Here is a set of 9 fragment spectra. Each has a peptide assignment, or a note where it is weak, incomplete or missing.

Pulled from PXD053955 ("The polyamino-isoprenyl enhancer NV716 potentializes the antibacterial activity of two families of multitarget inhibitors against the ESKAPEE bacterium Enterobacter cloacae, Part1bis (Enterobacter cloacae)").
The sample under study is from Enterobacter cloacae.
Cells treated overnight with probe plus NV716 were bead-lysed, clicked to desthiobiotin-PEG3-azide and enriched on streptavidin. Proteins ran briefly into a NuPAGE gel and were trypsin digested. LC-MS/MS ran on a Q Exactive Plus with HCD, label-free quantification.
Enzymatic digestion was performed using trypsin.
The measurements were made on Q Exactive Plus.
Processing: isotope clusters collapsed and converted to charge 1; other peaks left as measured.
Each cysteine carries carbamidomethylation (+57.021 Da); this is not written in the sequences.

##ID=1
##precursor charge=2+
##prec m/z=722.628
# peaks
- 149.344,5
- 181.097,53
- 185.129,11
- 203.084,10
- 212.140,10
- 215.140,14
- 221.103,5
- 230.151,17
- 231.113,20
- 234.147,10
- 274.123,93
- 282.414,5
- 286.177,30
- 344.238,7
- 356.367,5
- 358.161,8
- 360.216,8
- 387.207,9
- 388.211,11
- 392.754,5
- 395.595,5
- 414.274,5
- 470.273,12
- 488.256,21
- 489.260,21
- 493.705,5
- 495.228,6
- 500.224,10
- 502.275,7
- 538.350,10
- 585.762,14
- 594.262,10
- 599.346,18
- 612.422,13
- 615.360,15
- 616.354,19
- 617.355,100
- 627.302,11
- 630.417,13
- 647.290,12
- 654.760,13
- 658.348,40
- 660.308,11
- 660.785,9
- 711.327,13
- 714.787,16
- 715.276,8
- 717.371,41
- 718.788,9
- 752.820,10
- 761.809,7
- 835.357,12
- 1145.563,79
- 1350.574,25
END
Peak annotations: nothing assigned
Leading candidate: unidentified

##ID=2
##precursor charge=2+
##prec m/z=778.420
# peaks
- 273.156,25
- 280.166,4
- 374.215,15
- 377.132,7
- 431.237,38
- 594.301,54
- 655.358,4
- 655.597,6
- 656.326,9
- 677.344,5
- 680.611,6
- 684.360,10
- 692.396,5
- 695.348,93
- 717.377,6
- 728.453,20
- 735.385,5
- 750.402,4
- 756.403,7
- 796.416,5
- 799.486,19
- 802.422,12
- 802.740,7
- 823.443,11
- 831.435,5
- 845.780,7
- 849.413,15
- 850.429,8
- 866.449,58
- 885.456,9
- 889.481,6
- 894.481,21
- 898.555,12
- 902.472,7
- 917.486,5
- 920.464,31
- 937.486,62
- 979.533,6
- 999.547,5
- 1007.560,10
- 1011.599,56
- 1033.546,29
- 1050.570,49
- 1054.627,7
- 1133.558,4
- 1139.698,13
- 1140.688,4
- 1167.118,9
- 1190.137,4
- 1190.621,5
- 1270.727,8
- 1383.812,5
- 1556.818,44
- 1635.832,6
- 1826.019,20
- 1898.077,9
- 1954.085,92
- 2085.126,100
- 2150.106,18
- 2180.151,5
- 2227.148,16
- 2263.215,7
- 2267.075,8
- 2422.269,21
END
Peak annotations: nothing assigned
Leading candidate: unidentified

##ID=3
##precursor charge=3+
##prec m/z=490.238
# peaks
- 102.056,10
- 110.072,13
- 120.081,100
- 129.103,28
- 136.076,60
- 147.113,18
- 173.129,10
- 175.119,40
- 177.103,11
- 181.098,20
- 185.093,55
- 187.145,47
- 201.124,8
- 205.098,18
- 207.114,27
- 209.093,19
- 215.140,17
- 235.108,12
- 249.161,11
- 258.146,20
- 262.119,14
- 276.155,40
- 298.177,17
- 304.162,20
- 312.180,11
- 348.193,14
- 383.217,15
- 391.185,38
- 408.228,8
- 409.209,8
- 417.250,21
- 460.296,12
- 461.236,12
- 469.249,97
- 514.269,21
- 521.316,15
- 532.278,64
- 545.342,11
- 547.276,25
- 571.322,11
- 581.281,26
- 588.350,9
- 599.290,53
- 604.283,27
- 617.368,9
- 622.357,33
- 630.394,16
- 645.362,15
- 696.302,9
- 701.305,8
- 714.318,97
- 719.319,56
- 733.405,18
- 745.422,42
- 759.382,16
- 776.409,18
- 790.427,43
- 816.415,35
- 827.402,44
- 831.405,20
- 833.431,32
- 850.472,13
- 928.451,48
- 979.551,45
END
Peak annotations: nothing assigned
Leading candidate: no confident match

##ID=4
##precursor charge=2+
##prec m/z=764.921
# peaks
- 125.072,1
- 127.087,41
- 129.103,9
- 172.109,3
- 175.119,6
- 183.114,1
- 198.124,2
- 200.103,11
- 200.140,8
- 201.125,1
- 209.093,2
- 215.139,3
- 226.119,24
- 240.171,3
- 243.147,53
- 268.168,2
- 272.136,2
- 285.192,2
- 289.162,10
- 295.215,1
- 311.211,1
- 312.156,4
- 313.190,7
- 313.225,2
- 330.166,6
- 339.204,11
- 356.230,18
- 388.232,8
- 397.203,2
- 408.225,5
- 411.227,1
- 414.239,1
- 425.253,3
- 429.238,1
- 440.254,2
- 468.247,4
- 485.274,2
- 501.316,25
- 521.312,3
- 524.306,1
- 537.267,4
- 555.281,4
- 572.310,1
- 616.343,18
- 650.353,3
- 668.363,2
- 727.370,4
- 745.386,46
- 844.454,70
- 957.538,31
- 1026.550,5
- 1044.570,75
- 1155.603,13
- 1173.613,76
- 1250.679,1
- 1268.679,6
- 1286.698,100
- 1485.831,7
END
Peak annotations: nothing assigned
Leading candidate: no reliable match

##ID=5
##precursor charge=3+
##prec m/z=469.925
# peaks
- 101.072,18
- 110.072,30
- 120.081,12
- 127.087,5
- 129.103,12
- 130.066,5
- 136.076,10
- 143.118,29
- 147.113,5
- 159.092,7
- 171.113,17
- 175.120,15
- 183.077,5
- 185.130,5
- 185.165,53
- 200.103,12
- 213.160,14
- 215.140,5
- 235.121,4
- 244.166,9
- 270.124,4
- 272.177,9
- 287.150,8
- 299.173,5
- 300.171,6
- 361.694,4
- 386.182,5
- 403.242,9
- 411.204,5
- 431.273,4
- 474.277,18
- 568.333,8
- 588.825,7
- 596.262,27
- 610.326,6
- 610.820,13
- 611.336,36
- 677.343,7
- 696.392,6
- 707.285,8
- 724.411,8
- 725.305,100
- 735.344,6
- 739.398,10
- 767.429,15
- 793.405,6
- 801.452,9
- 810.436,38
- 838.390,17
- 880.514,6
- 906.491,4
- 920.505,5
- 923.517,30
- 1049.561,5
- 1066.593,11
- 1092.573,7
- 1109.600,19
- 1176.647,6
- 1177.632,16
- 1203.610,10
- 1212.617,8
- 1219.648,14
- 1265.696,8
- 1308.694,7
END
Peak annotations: nothing assigned
Leading candidate: unidentified

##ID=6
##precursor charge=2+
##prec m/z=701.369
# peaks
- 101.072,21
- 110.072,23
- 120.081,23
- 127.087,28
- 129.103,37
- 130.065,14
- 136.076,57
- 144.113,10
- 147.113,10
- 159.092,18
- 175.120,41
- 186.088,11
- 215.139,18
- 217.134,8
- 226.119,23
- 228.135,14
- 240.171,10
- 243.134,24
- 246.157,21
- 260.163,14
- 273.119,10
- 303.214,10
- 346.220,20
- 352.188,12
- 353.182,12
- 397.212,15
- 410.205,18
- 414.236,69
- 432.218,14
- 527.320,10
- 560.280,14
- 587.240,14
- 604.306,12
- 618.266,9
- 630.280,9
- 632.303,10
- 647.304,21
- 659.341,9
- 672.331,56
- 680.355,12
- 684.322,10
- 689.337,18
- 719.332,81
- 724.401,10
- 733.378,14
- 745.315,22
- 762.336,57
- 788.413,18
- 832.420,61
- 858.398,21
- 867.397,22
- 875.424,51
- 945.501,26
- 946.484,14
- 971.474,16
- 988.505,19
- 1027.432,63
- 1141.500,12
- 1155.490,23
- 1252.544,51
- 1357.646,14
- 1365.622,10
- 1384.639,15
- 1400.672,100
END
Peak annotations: nothing assigned
Leading candidate: no confident match

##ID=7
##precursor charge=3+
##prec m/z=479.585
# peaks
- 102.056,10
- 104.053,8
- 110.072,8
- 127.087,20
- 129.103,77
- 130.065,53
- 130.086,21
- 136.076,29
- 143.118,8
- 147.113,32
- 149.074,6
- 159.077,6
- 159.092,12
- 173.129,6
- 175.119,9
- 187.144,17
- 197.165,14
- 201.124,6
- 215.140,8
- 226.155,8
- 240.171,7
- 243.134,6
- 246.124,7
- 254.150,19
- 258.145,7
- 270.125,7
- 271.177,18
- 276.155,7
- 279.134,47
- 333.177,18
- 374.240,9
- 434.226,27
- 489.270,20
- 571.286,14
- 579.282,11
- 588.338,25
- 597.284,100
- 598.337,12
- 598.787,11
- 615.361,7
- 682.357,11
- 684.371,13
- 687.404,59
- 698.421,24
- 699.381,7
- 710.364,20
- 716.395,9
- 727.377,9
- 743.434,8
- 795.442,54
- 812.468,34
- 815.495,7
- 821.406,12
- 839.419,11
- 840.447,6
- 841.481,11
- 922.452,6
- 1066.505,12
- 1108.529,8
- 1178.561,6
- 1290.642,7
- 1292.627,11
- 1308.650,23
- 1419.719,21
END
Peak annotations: nothing assigned
Leading candidate: no reliable match

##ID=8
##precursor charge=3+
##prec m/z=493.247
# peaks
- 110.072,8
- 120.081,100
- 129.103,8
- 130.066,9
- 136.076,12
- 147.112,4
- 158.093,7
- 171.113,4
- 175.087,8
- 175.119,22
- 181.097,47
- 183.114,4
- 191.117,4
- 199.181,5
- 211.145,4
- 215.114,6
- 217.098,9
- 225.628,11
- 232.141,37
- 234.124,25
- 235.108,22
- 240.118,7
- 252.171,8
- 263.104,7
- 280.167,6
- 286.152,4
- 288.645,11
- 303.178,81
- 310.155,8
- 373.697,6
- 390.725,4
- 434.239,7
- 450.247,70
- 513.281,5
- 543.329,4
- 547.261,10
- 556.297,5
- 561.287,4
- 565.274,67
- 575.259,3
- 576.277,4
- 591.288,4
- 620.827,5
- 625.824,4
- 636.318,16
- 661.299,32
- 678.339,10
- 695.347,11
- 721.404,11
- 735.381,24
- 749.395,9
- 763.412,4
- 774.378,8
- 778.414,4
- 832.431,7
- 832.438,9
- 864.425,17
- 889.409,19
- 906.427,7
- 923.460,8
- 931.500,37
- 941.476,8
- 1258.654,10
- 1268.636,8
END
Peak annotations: nothing assigned
Leading candidate: no reliable match

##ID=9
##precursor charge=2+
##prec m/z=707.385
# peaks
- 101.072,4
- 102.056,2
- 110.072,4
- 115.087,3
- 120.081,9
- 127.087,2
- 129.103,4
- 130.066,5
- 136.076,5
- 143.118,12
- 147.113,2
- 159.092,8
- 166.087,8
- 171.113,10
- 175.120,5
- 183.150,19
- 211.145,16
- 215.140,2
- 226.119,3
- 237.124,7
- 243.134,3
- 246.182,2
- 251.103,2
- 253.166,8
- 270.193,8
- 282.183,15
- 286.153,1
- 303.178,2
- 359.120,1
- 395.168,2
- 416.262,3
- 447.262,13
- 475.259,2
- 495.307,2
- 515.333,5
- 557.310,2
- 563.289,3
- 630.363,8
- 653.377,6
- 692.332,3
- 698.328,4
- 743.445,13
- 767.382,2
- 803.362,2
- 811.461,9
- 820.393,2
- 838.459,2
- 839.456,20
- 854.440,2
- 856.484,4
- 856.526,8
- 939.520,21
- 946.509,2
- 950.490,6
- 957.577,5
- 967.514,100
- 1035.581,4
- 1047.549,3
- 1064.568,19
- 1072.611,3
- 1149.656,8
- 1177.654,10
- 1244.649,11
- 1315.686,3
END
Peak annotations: nothing assigned
Leading candidate: not identified